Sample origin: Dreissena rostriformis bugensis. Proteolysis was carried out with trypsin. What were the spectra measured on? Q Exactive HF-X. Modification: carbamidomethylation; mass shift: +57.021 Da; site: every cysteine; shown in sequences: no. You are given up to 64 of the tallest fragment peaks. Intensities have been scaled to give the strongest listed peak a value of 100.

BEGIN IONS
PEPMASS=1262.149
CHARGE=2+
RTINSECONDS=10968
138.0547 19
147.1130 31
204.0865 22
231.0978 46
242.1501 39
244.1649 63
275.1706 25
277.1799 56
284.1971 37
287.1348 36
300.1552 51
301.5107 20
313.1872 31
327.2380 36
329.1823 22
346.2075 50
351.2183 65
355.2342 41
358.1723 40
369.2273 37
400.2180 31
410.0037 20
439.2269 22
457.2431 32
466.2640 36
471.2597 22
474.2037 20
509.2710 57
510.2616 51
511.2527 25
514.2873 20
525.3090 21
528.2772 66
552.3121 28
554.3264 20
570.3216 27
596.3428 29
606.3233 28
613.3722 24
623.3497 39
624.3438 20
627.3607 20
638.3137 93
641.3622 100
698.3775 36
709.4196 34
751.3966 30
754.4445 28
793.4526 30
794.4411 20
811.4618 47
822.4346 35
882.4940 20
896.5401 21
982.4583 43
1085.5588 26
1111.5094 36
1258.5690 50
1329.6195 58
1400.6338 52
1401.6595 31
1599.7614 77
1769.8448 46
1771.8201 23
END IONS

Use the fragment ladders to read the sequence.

The precursor appears at m/z 1262.149 with charge 2+; its neutral mass is 2522.283 Da.

Start at 19.018 (water plus a proton) and follow the y series from the C-terminus:
y1 147.1130: +128.0952 = K
y2 275.1706: +128.0576 = Q
y3 346.2075: +71.0369 = A
y4 509.2710: +163.0635 = Y
y5 638.3137: +129.0427 = E
y6 751.3966: +113.0829 = L/I
y7 822.4346: +71.0380 = A
y8 982.4583: +160.0237 = C(+57.02)
y9 1111.5094: +129.0511 = E
y10 1258.5690: +147.0596 = F
y11 1329.6195: +71.0505 = A
y(n) 1599.7614: +270.1419 = perhaps N + R (order unknown)
From the last y ion to the intact peptide (MH+): 923.53 = an unassigned stretch

The b series goes from the N-terminus, and its starting value is a proton (1.007):
b(n) 284.1971: +283.1898 = an unassigned stretch
b(n) 355.2342: +71.0371 = A
b(n) 570.3216: +215.0874 = perhaps N + T, or Q + S (order unknown)
b(n) 641.3622: +71.0406 = A
b(n) 754.4445: +113.0823 = L/I
b(n) 811.4618: +57.0173 = G

Between the cleavages of b 811.4618 and y 1599.7614, by the precursor mass: 113.07 = L/I

That gives {283.1898}A{215.0874}ALGL{270.1419}AFECALEYAQK; these steps do not settle the rest. Read L as L or I.

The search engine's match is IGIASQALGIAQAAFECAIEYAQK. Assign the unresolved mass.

283.1898 = IGI (calculated 283.190)
215.0874 = SQ (calculated 215.091)
270.1419 = AQA (calculated 270.133)
Whole peptide: calculated 2522.284 Da, measured 2522.283.

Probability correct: 0.99
Annotation:
147.1130	y1+
275.1706	y2+
346.2075	y3+
509.2710	y4+
638.3137	y5+
751.3966	y6+
822.4346	y7+
982.4583	y8+
1111.5094	y9+
1258.5690	y10+
1329.6195	y11+
1400.6338	y12+
1599.7614	y14+
1769.8448	y16+
284.1971	b3+
355.2342	b4+
570.3216	b6+
641.3622	b7+
754.4445	b8+
811.4618	b9+
329.1823	y3-NH3+
552.3121	b6-H2O+
623.3497	b7-H2O+
624.3438	b7-NH3+
793.4526	b9-H2O+
794.4411	b9-NH3+
327.2380	a4+
242.1501	int. GIA
287.1348	int. ASQ
313.1872	int. QAL
358.1723	int. ASQA
400.2180	int. IASQ
474.2037	int. ECAI